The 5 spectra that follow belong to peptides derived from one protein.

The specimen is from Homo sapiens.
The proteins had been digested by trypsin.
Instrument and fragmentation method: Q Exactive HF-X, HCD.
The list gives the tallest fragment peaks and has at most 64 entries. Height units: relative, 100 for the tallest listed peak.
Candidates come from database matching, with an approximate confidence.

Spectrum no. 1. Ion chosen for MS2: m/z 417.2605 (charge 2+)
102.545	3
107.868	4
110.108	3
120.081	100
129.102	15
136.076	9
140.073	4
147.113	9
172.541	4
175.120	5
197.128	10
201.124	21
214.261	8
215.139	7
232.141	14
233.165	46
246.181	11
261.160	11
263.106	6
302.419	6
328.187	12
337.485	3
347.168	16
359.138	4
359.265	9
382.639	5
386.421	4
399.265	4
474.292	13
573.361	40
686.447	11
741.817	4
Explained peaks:
| m/z | ion |
|---|---|
| 147.11 | y1+ +K |
| 246.18 | y2+ +V |
| 359.27 | y3+ +L |
| 474.29 | y4+ +N[+0.9840] |
| 573.36 | y5+ +V |
| 686.45 | y6+ +L |
| 261.16 | b2+ +FL |
| 129.10 | y1-H2O+ |
| 233.17 | a2+ |
| 328.19 | int(LVN[+0.9840]) |
| 120.08 | imm F |
Top hit: FLVN[+0.9840]LVK (confidence 0.99)

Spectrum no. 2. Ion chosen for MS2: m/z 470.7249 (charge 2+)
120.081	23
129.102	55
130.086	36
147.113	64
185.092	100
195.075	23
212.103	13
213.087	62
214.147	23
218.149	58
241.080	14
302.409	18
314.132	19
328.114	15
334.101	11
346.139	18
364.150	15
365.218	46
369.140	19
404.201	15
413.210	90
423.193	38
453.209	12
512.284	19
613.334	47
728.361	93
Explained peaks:
| m/z | ion |
|---|---|
| 147.11 | y1+ +K |
| 218.15 | y2+ +A |
| 365.22 | y3+ +F |
| 512.28 | y4+ +F |
| 613.33 | y5+ +T |
| 728.36 | y6+ +D |
| 413.21 | y7++ +P |
| 213.09 | b2+ +DP |
| 328.11 | b3+ +D |
| 129.10 | y1-H2O+ |
| 130.09 | y1-NH3+ |
| 404.20 | y7-H2O++ |
| 195.08 | b2-H2O+ |
| 185.09 | a2+ |
| 314.13 | int(PDT) |
| 346.14 | int(DTF-H2O) |
| 364.15 | int(DTF) |
| 120.08 | imm F |
Top hit: DPDTFFAK (confidence 0.99)

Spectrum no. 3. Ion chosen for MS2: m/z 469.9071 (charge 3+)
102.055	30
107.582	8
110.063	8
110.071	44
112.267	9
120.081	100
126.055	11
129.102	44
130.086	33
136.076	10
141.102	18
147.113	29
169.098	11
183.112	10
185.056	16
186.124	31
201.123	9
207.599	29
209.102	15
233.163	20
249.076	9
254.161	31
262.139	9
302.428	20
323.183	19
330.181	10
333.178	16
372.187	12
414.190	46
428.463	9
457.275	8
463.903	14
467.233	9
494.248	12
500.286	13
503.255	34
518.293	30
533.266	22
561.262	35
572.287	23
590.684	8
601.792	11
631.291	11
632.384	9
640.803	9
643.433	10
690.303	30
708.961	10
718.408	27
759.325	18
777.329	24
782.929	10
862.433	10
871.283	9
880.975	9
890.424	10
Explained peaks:
| m/z | ion |
|---|---|
| 147.11 | y1+ +K |
| 262.14 | y2+ +D |
| 333.18 | y3+ +A |
| 518.29 | y4+ +K[+57.0215] |
| 718.41 | y6+ +SL |
| 254.16 | b2+ +RP |
| 414.19 | b3+ +C[+57.0215] |
| 207.60 | b3++ |
| 561.26 | b4+ +F |
| 690.30 | b5+ +E |
| 777.33 | b6+ +S |
| 890.42 | b7+ +L |
| 129.10 | y1-H2O+ |
| 130.09 | y1-NH3+ |
| 500.29 | y4-H2O+ |
| 759.33 | b6-H2O+ |
| 533.27 | a4+ |
| 463.90 | parent-H2O+++ |
| 183.11 | int(SL-H2O) |
| 201.12 | int(SL) |
| 372.19 | int(K[+57.0215]AD) |
| 457.28 | int(SLK[+57.0215]A) |
| 102.06 | imm E |
| 120.08 | imm F |
Top hit: RPC[+57.0215]FESLK[+57.0215]ADK (confidence 0.90)

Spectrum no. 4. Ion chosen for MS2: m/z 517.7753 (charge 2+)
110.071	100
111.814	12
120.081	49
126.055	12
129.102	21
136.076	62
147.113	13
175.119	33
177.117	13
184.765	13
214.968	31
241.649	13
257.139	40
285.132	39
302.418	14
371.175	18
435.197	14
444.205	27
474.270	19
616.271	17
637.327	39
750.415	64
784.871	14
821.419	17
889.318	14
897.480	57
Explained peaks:
| m/z | ion |
|---|---|
| 175.12 | y1+ +R |
| 474.27 | y4+ +EVA |
| 637.33 | y5+ +Y |
| 750.42 | y6+ +L |
| 897.48 | y7+ +F |
| 285.13 | b2+ +HF |
| 257.14 | a2+ |
| 110.07 | imm H |
| 120.08 | imm F |
| 136.08 | imm Y |
Top hit: HFLYEVAR (confidence 0.99)

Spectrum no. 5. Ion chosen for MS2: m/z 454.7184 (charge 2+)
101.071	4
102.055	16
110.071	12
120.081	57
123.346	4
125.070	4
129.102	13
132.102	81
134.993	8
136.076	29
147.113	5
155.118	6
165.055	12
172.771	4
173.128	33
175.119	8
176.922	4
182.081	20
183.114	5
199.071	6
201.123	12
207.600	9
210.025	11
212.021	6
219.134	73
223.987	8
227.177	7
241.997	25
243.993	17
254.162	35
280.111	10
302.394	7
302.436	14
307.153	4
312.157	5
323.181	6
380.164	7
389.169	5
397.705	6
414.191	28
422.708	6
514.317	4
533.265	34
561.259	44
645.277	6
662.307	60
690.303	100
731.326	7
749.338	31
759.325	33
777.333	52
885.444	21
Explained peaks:
| m/z | ion |
|---|---|
| 132.10 | y1+ +L |
| 219.13 | y2+ +S |
| 254.16 | b2+ +RP |
| 414.19 | b3+ +C[+57.0215] |
| 561.26 | b4+ +F |
| 690.30 | b5+ +E |
| 777.33 | b6+ +S |
| 389.17 | b6++ |
| 201.12 | y2-H2O+ |
| 759.33 | b6-H2O+ |
| 380.16 | b6-H2O++ |
| 533.27 | a4+ |
| 662.31 | a5+ |
| 749.34 | a6+ |
| 102.06 | imm E |
| 120.08 | imm F |
Top hit: RPC[+57.0215]FESL (confidence 0.95)

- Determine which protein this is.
  Afamin (AFM, P43652).

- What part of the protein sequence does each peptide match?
  HFLYEVAR (161-168), DPDTFFAK (346-353), RPCFESL (507-513), RPCFESLKADK (507-517), FLVNLVK (550-556).

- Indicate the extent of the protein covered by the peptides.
  They cover 34 of 599 residues (6%).